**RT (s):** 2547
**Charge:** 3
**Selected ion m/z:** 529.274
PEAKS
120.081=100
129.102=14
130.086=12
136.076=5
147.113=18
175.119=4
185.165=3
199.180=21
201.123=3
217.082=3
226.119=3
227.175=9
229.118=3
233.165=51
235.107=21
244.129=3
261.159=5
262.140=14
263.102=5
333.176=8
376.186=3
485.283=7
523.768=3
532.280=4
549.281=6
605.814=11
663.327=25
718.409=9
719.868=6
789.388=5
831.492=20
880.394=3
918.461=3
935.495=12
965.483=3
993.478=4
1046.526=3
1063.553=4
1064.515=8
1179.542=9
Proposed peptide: FIDFQGFREIADK (0.99)
PTMs: none
Chemical formula: C74H108N18O21
Calculated monoisotopic mass: 1584.7936 Da
Matched intensity: 73%
Cleavages seen: 8 of 12
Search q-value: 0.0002
From protein: Serine hydroxymethyltransferase (glyA, B5Y8G6)
Species: Coprothermobacter proteolyticus
Precursor neutral mass: 1584.800 Da
Order not shown by the fragments: G6-I10
Marked peaks:
ion	m/z
F immonium	120.08
a2	233.17
y11 2+	663.33
int. DF-CO	235.11
y1	147.11
y1-H2O	129.10
y2	262.14
y1-NH3	130.09
y8	935.50
y10 2+	605.81
y3	333.18
y12 2+	719.87
b2	261.16
int. DF	263.10
y9	1063.55
y9 2+	532.28
int. ID	229.12
y8-NH3	918.46
y9-NH3 2+	523.77
int. ID-CO	201.12
y9-NH3	1046.53
b3	376.19
y2-H2O	244.13

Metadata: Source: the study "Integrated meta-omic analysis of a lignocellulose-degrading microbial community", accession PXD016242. Conditions of this sample: organism: SEM1b microbial consortium (Ruminiclostridium thermocellum, Coprothermobacter proteolyticus, Methanothermobacter thermautotrophicus and others); material: cells from culture; medium: spruce cellulose medium; time: 23 h. Digestion: trypsin. Instrument: Q Exactive; fragmentation: HCD.